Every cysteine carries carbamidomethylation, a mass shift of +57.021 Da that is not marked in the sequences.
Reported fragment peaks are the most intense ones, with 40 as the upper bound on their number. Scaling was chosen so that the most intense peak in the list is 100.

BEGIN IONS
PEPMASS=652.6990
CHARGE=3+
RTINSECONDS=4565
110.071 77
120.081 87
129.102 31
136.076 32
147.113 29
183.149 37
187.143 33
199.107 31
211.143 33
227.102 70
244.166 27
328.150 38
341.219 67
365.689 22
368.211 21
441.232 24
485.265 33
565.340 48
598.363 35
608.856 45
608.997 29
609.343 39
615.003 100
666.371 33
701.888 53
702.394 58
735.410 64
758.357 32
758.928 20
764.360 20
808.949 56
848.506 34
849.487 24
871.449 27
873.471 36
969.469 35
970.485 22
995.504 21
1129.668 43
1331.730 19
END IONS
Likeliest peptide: LPETLADSPALLHLGSPPK (0.99)
Theoretical neutral mass: 1955.0728 Da
Explained intensity: 73%
Cleavages seen: 16 of 18
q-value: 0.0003
From protein: Laminin subunit alpha-5 (Lama5, F1MAN8)
Position in protein: 3624-3642
Species: Rattus norvegicus
Neutral mass: 1955.075 Da
Order not fixed by the main ion series: P9-A10, G15-S16
Fragment assignments: 110.071 [immonium H], 129.102 [y1-H2O], 147.113 [y1], 183.149 [a2], 199.107 [internal-PE-CO], 211.143 [b2], 227.102 [internal-PE], 244.166 [y2], 328.150 [internal-PET], 341.219 [y3], 368.211 [y7^2], 441.232 [b4], 485.265 [y5], 565.340 [y11^2], 598.363 [y6], 608.856 [y12^2], 615.003 [y18^3], 666.371 [y13^2], 701.888 [y14^2], 702.394 [y14^2 isotope], 735.410 [y7], 808.949 [y16^2], 848.506 [y8], 873.471 [y17^2], 995.504 [b10], 1129.668 [y11], 1331.730 [y13]

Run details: The sample was sourced from Rattus norvegicus. Experimental condition: material: decellularized polycaprolactone fiber reinforced biotube. Digestion of the proteins employed trypsin. Acquired on Orbitrap Fusion with HCD.